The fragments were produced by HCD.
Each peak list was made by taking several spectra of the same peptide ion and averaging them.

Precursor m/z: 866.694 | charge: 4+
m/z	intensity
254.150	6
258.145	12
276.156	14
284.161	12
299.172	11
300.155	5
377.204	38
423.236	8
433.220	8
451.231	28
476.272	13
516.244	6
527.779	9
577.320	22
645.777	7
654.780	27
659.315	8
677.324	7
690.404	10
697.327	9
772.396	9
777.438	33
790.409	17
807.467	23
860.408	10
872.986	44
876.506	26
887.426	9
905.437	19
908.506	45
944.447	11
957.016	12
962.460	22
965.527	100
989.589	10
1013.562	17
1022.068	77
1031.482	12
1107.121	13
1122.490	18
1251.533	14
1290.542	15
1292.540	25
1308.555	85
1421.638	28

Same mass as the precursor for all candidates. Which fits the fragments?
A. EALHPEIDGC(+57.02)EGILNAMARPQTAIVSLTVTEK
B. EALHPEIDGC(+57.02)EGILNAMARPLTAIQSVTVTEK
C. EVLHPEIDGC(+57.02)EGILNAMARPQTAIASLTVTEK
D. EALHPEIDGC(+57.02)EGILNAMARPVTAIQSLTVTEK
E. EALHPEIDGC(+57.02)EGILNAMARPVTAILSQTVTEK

Answer: A

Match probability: 99%
Ion assignments: 965.527 -> y18^2, 1308.555 -> b12, 1022.068 -> y19^2, 908.506 -> y17^2, 872.986 -> y16^2, 377.204 -> y3, 777.438 -> y7, 451.231 -> b4, 1421.638 -> b13, 654.780 -> b12^2, 876.506 -> y8, 807.467 -> y15^2, 962.460 -> b9, 577.320 -> y5, 905.437 -> b8, 1122.490 -> b10, 790.409 -> b7, 1013.562 -> y19-NH3^2, 1290.542 -> b12-H2O, 1251.533 -> b11, 276.156 -> y2, 1107.121 -> y21^2, 476.272 -> y4, 957.016 -> y18-NH3^2, 258.145 -> y2-H2O, 944.447 -> b9-H2O, 299.172 -> int. LNA, 690.404 -> y6, 989.589 -> y9, 860.408 -> b16^2, 887.426 -> b8-H2O, 772.396 -> b7-H2O, 423.236 -> a4, 433.220 -> b4-H2O, 659.315 -> b6-H2O, 645.777 -> b12-H2O^2, 677.324 -> b6, 300.155 -> int. EGI